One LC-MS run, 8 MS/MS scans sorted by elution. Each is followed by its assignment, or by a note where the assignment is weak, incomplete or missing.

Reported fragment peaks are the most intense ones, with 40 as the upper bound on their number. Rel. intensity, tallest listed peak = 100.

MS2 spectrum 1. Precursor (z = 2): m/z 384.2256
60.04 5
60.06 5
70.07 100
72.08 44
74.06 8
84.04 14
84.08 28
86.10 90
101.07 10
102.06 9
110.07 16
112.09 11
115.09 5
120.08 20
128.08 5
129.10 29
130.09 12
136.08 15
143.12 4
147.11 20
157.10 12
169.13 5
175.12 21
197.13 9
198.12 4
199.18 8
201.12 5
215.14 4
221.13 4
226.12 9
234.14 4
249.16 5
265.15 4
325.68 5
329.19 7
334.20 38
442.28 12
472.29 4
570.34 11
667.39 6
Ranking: no peptide assigned
Neutral mass: 766.437 Da

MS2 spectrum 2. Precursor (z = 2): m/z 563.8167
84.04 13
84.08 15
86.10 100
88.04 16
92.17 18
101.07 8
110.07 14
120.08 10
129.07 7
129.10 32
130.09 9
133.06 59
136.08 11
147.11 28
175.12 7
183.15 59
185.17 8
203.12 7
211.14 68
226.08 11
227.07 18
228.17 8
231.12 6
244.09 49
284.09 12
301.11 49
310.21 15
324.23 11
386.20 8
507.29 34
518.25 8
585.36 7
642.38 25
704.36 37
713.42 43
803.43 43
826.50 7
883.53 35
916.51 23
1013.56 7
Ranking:
* N(+0.98)QGLAGPELVK (confidence 70%)
* NQ(+0.98)GLAGPELVK (confidence 25%)
The site of the modification is ambiguous.
From protein: Microtubule-associated protein 6 (Map6, Q7TSJ2) | Species: Mus musculus | Neutral mass: 1125.619 Da
Peaks accounted for, taking the likeliest candidate: 147.11 y1, 585.36 y5, 642.38 y6, 713.42 y7, 883.53 y9, 244.09 b2, 301.11 b3, 129.10 y1-H2O, 130.09 y1-NH3, 228.17 y2-H2O, 226.08 b2-H2O, 227.07 b2-NH3, 284.09 b3-NH3, 88.04 a1, 129.07 int(AG), 84.04 immonium E-H2O, 84.08 immonium K-NH3, 86.10 immonium L/I, 101.07 immonium Q

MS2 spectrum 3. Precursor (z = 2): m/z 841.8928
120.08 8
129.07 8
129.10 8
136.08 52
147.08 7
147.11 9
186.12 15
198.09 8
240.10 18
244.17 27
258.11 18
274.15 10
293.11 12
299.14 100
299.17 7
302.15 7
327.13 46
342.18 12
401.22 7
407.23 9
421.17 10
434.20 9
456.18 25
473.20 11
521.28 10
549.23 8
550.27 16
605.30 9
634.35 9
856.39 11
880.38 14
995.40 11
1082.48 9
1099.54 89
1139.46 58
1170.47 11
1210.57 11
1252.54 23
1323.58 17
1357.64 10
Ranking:
* YYEQPDN(-17.03)GVLNYPK (confidence 70%)
Neutral mass: 1681.771 Da
Peaks accounted for: 147.11 y1, 244.17 y2, 407.23 y3, 634.35 y5, 1099.54 y10, 550.27 y10++, 327.13 b2, 456.18 b3, 129.10 y1-H2O, 1210.57 y11-NH3, 605.30 y11-H2O++, 299.14 a2, 240.10 int(EQ-H2O), 258.11 int(EQ), 293.11 int(YE), 421.17 int(YEQ), 136.08 immonium Y

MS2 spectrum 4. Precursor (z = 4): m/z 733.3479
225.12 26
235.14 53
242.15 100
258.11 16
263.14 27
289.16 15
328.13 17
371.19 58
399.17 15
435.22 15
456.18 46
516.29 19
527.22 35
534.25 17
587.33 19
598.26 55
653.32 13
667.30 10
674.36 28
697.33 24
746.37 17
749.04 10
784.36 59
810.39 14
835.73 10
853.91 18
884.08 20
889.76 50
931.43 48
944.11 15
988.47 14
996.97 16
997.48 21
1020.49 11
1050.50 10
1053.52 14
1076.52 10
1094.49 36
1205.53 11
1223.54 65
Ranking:
* VYYFN(+0.98)HITNASQWERPSGGSTVGGSSK (confidence 60%)
* VYYFNHITNASQWERPSGGSTVGGSSK via the M+1 peak (confidence 15%)
* VYYFNHITN(+0.98)ASQWERPSGGSTVGGSSK (confidence 10%)
From protein: Peptidyl-prolyl cis-trans isomerase NIMA-interacting 1 (Pin1, Q9QUR7) | Species: Mus musculus | Neutral mass: 2929.362 Da
Peaks accounted for, taking the likeliest candidate: 435.22 y5, 1020.49 y12, 653.32 y14++, 746.37 y15++, 810.39 y16++, 853.91 y17++, 996.97 y20++, 1053.52 y21++, 835.73 y24+++, 263.14 b2, 1076.52 b18++, 988.47 y20-NH3++, 235.14 a2, 997.48 y20++ isotope

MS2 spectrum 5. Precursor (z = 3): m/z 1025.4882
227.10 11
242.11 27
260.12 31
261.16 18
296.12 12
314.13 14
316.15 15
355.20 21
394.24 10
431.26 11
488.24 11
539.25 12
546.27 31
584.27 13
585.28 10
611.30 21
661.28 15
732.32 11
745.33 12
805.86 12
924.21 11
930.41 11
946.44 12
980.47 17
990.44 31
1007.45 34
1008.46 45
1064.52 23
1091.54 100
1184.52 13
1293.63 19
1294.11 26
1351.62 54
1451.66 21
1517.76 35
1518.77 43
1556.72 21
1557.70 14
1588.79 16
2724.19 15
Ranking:
* TASIDSN(+0.98)QEPYAHAAPESIPATFEDAVNK (confidence 60%)
* TASIDSNQ(+0.98)EPYAHAAPESIPATFEDAVNK (confidence 25%)
The site of the modification is ambiguous.
From protein: NAD-dependent malic enzyme, mitochondrial (Me2, Q99KE1) | Species: Mus musculus | Neutral mass: 3073.443 Da
Peaks accounted for, taking the likeliest candidate: 261.16 y2, 431.26 y4, 1091.54 y10, 546.27 y10++, 1517.76 y14, 1588.79 y15, 1064.52 y20++, 1294.11 y24++, 1351.62 y25++, 1451.66 y27++, 260.12 b3, 488.24 b5, 1557.70 b15, 242.11 b3-H2O, 355.20 b4-H2O, 227.10 int(EP), 296.12 int(PES-H2O), 314.13 int(PES), 316.15 int(SID), 611.30 int(PYAHAA), 661.28 int(PATFED), 1518.77 y14 isotope

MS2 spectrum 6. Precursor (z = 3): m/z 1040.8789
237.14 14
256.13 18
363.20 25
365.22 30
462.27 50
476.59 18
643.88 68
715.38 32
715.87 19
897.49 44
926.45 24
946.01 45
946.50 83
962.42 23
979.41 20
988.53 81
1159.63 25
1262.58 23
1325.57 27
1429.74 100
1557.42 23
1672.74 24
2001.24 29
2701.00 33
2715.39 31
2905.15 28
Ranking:
* LSTTGSSDGGVPVAPPPAVPSSGLPASVMTNIR via the M+1 peak (confidence 60%)
Neutral mass: 3119.615 Da (M+1 peak)
Peaks accounted for: 988.53 y9, 1429.74 y14, 715.38 y14++, 897.49 y18++, 946.01 y19++, 363.20 int(APPP), 365.22 int(PVAP), 462.27 int(PVAPP)

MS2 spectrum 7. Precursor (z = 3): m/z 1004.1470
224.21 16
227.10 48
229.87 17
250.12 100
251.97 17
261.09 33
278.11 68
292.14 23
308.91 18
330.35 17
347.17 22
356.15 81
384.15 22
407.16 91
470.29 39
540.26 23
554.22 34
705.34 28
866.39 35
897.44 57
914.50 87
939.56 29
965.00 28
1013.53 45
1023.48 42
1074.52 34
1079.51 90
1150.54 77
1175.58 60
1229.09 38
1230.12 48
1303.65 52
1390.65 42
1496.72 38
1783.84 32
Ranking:
* NYEFMWNPH(+57.02)LGYILTC(+57.02)PSNLGTGLR (confidence 35%)
Neutral mass: 3009.419 Da
Peaks accounted for: 914.50 y9, 1074.52 y10, 1175.58 y11, 965.00 y17++, 1013.53 y18++, 1229.09 y21++, 278.11 b2, 407.16 b3, 554.22 b4, 261.09 b2-NH3, 250.12 a2

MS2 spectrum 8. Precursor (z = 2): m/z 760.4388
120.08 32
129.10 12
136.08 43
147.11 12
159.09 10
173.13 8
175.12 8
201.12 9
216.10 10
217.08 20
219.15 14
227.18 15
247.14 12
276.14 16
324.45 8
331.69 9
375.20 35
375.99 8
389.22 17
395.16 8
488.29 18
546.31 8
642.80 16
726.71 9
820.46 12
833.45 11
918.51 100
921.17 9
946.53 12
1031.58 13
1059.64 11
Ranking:
* KM(+15.99)LLAISELSKNR via the M+1 peak (confidence 85%)
* VFQLLPSFPTLTR via the M+1 peak (confidence 10%)
The fragments do not clearly separate these candidates.
Calculated mass: 1517.8599 Da | Share of listed intensity explained: 12% | From protein: Protein bicaudal C homolog 1 (Bicc1, Q99MQ1) | Species: Mus musculus | Neutral mass: 1518.863 Da (M+1 peak)
Peaks accounted for, taking the likeliest candidate: 175.12 y1, 833.45 y7, 946.53 y8, 276.14 b2, 389.22 b3

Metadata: The material is from Mus musculus. Sample details: material: brain tryptic digest; dose: 100 ng peptide injected. The protease here was trypsin. The instrument in this experiment was Q Exactive; ions were fragmented by HCD.